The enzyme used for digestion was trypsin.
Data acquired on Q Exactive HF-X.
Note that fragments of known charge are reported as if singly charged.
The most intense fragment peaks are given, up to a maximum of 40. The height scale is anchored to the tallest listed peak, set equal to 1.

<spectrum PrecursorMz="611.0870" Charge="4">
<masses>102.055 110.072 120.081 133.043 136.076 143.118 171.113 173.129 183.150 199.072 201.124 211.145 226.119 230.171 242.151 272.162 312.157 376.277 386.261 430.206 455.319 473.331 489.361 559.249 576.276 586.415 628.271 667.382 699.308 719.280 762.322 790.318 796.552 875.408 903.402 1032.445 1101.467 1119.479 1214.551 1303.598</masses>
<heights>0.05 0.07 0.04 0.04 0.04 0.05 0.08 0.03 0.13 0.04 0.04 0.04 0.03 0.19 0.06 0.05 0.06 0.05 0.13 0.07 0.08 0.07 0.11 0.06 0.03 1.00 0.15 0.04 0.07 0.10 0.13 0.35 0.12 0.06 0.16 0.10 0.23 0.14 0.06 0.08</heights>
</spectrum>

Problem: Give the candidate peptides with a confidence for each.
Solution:
  RGTDEC[+57.0215]AIESIAVAATPIPK[+229.1629]L - 99%

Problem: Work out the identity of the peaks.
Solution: 102.055 (E immonium) | 133.043 (C(cam) immonium) | 143.118 (internal-AV-CO) | 171.113 (internal-AV) | 173.129 (internal-SI-CO) | 183.150 (internal-PI-CO) | 201.124 (internal-SI) | 211.145 (internal-PI) | 230.171 (cleaved tag) | 242.151 (internal-AVA) | 272.162 (internal-SIA) | 430.206 (b4) | 455.319 (internal-PK[+229.1629]) | 489.361 (y2) | 559.249 (b5) | 586.415 (y3) | 719.280 (b6) | 762.322 (a7) | 790.318 (b7) | 796.552 (y5) | 875.408 (a8) | 903.402 (b8) | 1032.445 (b9) | 1101.467 (b10-H2O) | 1119.479 (b10) | 1214.551 (b11-H2O) | 1303.598 (b12)

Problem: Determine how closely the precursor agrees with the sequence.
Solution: Against the calculated m/z of 611.0872, the error is -0.4 ppm.

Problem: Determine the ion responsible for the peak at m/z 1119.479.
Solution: mz=1119.479; ion=b10; description=the first 10 residues (RGTDECAIES), charge 1+

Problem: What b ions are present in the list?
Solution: b4, b5, b6, b7, b8, b9, b10 and b12.

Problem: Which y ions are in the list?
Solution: y2, y3 and y5.